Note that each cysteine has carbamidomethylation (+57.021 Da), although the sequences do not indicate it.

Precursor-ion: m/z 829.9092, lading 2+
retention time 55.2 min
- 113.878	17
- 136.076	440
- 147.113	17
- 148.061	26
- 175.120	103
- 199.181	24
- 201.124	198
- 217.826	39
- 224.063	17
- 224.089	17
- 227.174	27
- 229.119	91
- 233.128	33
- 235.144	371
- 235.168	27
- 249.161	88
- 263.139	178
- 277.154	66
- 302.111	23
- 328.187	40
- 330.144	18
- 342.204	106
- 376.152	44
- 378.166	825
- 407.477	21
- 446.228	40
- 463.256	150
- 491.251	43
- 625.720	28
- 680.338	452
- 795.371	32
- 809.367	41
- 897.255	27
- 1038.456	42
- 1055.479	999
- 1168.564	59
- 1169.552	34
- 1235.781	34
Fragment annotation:
m/z 148.061: y1
m/z 680.338: y5
m/z 795.371: y6
m/z 1055.479: y8
m/z 1168.564: y9
m/z 263.139: b2
m/z 378.166: b3
m/z 491.251: b4
m/z 229.119: y2-H2O
m/z 1038.456: y8-NH3
m/z 235.144: a2
m/z 463.256: a4
m/z 199.181: internal-IL-CO
m/z 227.174: internal-IL
m/z 328.187: internal-VDI
m/z 342.204: internal-DIL
m/z 376.152: internal-PYD
m/z 136.076: Y immonium
Putative IDs:
1) YVDILPYDYNRVE	99%
Modified residues: none
Molecular formula: C77H111N17O24
Monoisotopic mass: 1657.7988 Da
Share of listed intensity explained: 82%
Bonds covered: 7 of 12
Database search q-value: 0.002
Specificity: one end was not made by the enzyme

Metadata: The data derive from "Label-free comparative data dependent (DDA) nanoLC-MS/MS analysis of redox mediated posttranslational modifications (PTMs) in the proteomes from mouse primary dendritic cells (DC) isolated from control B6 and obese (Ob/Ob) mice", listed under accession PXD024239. The sample was sourced from Mus musculus. The study asks whether obesity and type 2 diabetes-like metabolic conditions increase glycation, glycoxidation and carbonylation of proteins in antigen presenting cells. Dendritic cells were isolated from leptin-deficient Ob/Ob mice and age-matched C57BL/6 controls in biological triplicates, and label-free bottom-up proteomics mapped redox-mediated post-translational modifications. Digestion: trypsin. The data come from Q Exactive HF.